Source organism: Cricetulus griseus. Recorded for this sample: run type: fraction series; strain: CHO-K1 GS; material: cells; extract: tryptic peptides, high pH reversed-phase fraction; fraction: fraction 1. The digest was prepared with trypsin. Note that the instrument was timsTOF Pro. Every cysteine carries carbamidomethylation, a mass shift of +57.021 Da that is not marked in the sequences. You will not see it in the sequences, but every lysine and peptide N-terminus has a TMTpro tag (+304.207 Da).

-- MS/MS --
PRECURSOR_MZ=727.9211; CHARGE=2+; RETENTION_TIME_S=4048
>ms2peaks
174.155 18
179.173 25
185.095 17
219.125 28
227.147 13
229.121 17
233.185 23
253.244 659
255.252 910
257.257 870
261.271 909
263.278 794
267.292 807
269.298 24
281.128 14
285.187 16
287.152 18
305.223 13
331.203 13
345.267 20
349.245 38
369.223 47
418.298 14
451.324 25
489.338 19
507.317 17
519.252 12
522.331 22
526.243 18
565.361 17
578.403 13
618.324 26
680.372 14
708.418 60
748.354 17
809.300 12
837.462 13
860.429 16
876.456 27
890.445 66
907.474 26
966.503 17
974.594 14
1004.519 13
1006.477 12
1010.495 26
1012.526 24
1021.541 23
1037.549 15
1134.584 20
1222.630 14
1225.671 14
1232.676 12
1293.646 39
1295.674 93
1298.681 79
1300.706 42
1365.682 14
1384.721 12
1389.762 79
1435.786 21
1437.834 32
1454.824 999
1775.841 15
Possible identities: {"LAEEEQK": "probable, 90%"}
PTMs: only the fixed ones; Monoisotopic mass: 1453.8274 Da; Intensity explained: 16%; Backbone bonds with an ion: 6 of 6; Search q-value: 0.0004; Measured neutral mass: 1453.828 Da; Stretches of unproven order: none
Matched peaks: y1 451.32, y3 708.42, y4 837.46, y5 966.50, y6 1037.55, b1 418.30, b2 489.34, b5 876.46, b6 1004.52, precursor 1454.82